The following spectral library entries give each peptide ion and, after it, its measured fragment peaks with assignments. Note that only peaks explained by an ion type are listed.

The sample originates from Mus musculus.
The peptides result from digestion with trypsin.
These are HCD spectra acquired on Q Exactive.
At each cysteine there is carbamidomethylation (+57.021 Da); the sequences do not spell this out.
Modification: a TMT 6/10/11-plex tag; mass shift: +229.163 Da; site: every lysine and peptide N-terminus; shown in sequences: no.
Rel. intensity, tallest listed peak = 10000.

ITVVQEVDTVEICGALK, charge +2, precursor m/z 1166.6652
<peaks>
[1219.689]=493 y9
[1118.640]=124 y8
[1113.633]=464 b8
[1019.573]=693 y7
[998.615]=314 b7
[899.540]=1300 b6
[890.533]=548 y6
[871.542]=162 a6
[777.450]=1021 y5
[770.500]=1086 b5
[642.439]=1868 b4
[617.420]=688 y4
[614.442]=205 a4
[560.396]=438 y3
[543.372]=3218 b3
[525.360]=927 b3-H2O
[515.377]=1256 a3
[489.361]=2158 y2
[471.349]=177 y2-H2O
[444.302]=4043 b2
[426.292]=683 b2-H2O
[416.309]=389 a2
[376.276]=4785 y1
[359.249]=171 y1-NH3
[357.177]=117 VQE internal
[343.254]=3486 b1
[315.259]=2030 a1
[289.097]=154 CGA internal
[258.108]=150 QE internal
[242.150]=118 GAL internal
[240.098]=365 QE-H2O internal
[230.170]=10000 cleaved tag
[229.118]=218 EV internal
[228.134]=144 VQ internal
[201.124]=510 TV internal
[173.128]=106 TV-CO internal
[101.072]=156 Imm-Q
</peaks>
Confidence in the match: 99%